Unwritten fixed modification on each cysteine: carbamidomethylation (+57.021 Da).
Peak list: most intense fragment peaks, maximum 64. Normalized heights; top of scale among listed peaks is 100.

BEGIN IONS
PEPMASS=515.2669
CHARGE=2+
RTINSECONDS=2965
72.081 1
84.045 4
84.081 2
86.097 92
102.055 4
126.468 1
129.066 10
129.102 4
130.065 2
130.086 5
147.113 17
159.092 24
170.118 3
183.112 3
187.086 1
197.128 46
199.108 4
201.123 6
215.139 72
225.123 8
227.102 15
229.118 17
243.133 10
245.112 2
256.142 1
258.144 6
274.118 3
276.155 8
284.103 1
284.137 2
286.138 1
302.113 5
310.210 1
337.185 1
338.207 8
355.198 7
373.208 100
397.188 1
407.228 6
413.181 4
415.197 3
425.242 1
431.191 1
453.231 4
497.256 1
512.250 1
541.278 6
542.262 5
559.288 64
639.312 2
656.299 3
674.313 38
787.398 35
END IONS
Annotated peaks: 147.113 is y1 +K; 276.155 is y2 +E; 373.208 is y3 +P; 559.288 is y4 +W; 674.313 is y5 +D; 787.398 is y6 +L; 243.133 is b2 +EI; 129.102 is y1-18; 130.086 is y1-17; 258.144 is y2-18; 355.198 is y3-18; 541.278 is y4-18; 542.262 is y4-17; 656.299 is y5-18; 225.123 is b2-18; 338.207 is b3-18; 453.231 is b4-18; 639.312 is b5-18; 102.055 is a1; 215.139 is a2; 199.108 is internal PE-28; 201.123 is internal LD-28; 227.102 is internal PE; 229.118 is internal LD; 256.142 is internal WP-28; 274.118 is internal DW-28; 284.137 is internal WP; 302.113 is internal DW; 413.181 is internal WPE; 415.197 is internal LDW; 512.250 is internal LDWP; 84.045 is immonium E-18; 84.081 is immonium K-17; 86.097 is immonium L/I; 159.092 is immonium W
Candidates:
- EILDWPEK, probability 99%
Modifications: none | Elemental formula: C48H72N10O15 | Share of listed intensity explained: 87% | Cleavages seen: 6 of 7 | Observed mass: 1028.519 Da | Residues whose order the peaks leave open: E1-I2

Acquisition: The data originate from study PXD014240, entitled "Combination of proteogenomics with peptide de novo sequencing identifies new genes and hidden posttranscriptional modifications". Taxon: Sordaria macrospora. Proteogenomics study refining the genome annotation of the model fungus Sordaria macrospora by combining database searches, six-frame translation and de novo peptide sequencing. Wild-type mycelium was grown in different media (BMM, CM, SWG) and for different times (2 to 7 days) to cover developmental and physiological states, including detection of A-to-I RNA editing events. Sample details: strain: R19027 (wild type); genotype: wild type; genome: PRJNA391581; material: mycelium; time: 7 days; medium: BMM liquid medium; method: trypsin digestion, pH 8. Protease used: trypsin.